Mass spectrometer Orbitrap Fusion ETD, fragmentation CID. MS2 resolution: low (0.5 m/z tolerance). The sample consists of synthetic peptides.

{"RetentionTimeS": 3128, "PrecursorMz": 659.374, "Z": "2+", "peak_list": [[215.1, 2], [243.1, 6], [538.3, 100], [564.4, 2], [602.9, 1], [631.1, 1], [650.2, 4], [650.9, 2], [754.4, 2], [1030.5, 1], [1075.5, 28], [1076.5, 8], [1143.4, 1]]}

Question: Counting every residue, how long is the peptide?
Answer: 11 residues.

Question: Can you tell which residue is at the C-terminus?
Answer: Arginine, i.e. R.

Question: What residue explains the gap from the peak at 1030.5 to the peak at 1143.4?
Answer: The observed gap, 112.9, agrees with the residue mass of leucine or isoleucine (L/I), 113.1.

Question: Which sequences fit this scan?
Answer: LEPSDIVYLIR
Reliability: secure

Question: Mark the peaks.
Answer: 215.1 = a2, 243.1 = b2, 538.3 = y9^2+, 564.4 = y4, 650.2 = parent-18^2+, 754.4 = b7, 1030.5 = b9, 1075.5 = y9, 1076.5 = y9 isotope, 1143.4 = b10

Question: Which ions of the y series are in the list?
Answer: y4 and y9.

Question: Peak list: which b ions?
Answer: b2, b7, b9 and b10.

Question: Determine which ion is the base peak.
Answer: m/z 538.3 is labelled y9^2+, which refers to the last 9 residues (PSDIVYLIR), charge 2+.

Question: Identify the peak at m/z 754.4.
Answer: The ion b7 accounts for m/z 754.4: the first 7 residues (LEPSDIV), charge 1+.